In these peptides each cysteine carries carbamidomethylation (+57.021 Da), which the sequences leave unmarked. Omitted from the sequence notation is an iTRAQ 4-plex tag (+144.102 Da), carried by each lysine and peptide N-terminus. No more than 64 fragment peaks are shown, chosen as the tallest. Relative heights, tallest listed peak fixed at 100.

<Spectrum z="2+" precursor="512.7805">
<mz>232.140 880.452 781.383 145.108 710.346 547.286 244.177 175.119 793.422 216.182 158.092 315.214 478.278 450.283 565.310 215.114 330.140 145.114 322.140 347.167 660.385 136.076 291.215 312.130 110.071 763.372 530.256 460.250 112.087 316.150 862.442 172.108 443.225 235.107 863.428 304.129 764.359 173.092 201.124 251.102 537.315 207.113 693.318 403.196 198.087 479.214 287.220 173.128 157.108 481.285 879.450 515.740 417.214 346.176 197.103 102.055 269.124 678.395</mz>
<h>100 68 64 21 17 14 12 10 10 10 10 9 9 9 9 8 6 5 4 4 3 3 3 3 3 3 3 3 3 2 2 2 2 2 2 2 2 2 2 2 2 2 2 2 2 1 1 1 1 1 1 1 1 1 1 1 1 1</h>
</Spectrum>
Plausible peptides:
1. VAYSLDGR, probability 99%
Precursor mass error: -0.6 ppm
Precursor neutral mass: 1023.546 Da
Order not fixed by the main ion series: none
Interpreted peaks: 232.140 y2, 781.383 y7, 145.108 whole tag, 710.346 y6, 547.286 y5, 244.177 b1, 175.119 y1, 793.422 b6, 216.182 a1, 158.092 y1-17, 315.214 b2, 478.278 b3, 450.283 a3, 565.310 b4, 215.114 y2-17, 330.140 y3-17, 322.140 int(AYS), 347.167 y3, 660.385 b5-18, 136.076 imm. Y, 763.372 y7-18, 530.256 y5-17, 460.250 y4, 112.087 imm. R-17, 316.150 int(SLD), 443.225 y4-17, 235.107 int(AY), 304.129 int(AYS-18), 764.359 y7-17, 201.124 int(SL), 251.102 int(YS), 537.315 a4, 207.113 int(AY-28), 693.318 y6-17, 479.214 int(YSLD), 287.220 a2, 173.128 int(SL-28), 157.108 y1-18, 678.395 b5

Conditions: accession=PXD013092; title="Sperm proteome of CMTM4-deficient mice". The sample was prepared from Mus musculus. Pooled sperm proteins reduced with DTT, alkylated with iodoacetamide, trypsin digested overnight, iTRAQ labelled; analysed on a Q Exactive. Experimental condition: material: sperm; itraq mix: Cmtm4 knockout and wild type. Protein cleavage by trypsin. What were the spectra measured on? Q Exactive.